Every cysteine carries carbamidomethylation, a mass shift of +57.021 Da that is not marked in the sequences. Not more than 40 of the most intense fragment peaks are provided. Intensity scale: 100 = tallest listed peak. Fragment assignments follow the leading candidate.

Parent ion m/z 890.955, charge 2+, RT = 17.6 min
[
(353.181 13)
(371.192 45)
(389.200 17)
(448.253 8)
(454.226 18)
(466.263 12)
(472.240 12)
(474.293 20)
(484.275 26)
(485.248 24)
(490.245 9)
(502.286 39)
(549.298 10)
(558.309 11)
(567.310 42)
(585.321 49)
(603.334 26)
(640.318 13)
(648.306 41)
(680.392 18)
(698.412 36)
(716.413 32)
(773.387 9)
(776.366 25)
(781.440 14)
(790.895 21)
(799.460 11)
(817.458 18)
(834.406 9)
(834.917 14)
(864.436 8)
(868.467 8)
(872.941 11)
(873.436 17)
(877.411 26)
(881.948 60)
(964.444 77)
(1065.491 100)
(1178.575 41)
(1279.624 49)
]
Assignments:
  485.25 y4
  648.31 y5
  776.37 y6
  877.41 y7
  964.44 y8
  1065.49 y9
  1178.58 y10
  1279.62 y11
  640.32 y11(2+)
  790.90 y14(2+)
  834.41 y15(2+)
  389.20 b4
  502.29 b5
  603.33 b6
  716.41 b7
  817.46 b8
  371.19 b4-H2O
  484.28 b5-H2O
  585.32 b6-H2O
  698.41 b7-H2O
  799.46 b8-H2O
  474.29 a5
  881.95 p-H2O(2+)
Candidate peptides:
- LSSTLTLTSTQYNSHK (near certain, 99%)
Molecular formula: C76H125N21O28 | Monoisotopic mass: 1779.9003 Da | Explained intensity: 77% | Cleavages seen: 11 of 15 | Measured neutral mass: 1779.895 Da | Specificity: one end was not made by the enzyme | Stretches of unproven order: S3-T4, N13-K16

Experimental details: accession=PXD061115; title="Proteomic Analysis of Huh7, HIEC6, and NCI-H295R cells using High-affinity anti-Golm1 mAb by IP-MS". Source organism: Homo sapiens. Experimental condition: strain: NCI-H295R; treatment: control IgG pull-down; extract: immunoprecipitation. The protease used was trypsin. Instrument for these spectra: Bruker Daltonics timsTOF series.